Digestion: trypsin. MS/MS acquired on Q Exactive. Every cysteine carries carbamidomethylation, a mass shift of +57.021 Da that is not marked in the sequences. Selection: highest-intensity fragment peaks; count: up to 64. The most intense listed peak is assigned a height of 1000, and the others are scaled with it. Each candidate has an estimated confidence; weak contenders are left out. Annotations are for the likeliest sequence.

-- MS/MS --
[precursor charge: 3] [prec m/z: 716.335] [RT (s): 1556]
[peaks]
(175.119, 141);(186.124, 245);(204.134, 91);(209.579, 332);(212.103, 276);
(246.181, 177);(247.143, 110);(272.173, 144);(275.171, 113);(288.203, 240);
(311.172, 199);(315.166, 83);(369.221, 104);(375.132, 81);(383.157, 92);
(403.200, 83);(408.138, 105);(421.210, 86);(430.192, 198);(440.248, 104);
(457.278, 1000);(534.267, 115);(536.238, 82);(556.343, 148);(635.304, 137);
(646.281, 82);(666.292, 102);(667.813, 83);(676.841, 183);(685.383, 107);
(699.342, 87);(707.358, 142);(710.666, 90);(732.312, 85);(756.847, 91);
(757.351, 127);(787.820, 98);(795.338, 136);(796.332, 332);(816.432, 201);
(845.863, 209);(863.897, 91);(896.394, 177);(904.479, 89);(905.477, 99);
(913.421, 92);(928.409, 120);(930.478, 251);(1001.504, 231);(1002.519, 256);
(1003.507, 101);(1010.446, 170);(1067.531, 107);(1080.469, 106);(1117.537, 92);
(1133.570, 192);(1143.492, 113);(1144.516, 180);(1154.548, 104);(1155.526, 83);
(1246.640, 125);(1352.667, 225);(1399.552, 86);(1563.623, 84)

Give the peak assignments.
- y2 +VK, 246.181
- y4 +PN, 457.278
- y5 +V, 556.343
- y6 +E, 685.383
- y7 +M, 816.432
- y8 +N, 930.478
- y9 +H, 1067.531
- y9^2, 534.267
- y10 +S, 1154.548
- y12 +PT, 1352.667
- y12^2, 676.841
- y13^2 +C, 756.847
- y15^2 +DV, 863.897
- y16^2 +E, 928.409
- b3 +KYE, 421.210
- b4 +D, 536.238
- b5 +V, 635.304
- b6 +C, 795.338
- b9 +PTS, 1080.469
- b11^2 +HN, 666.292
- b13^2 +ME, 796.332
- b14^2 +V, 845.863
- y4-NH3, 440.248
- b3-H2O, 403.200
- b13-NH3^2, 787.820
- p-NH3^3, 710.666
- PN internal, 212.103
- VPN internal, 311.172
- DVC internal, 375.132
- YED internal, 408.138
- y13^2 M+1, 757.351

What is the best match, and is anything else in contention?
KYEDVCPTSHNMEVPNVK
Conf.: 0.99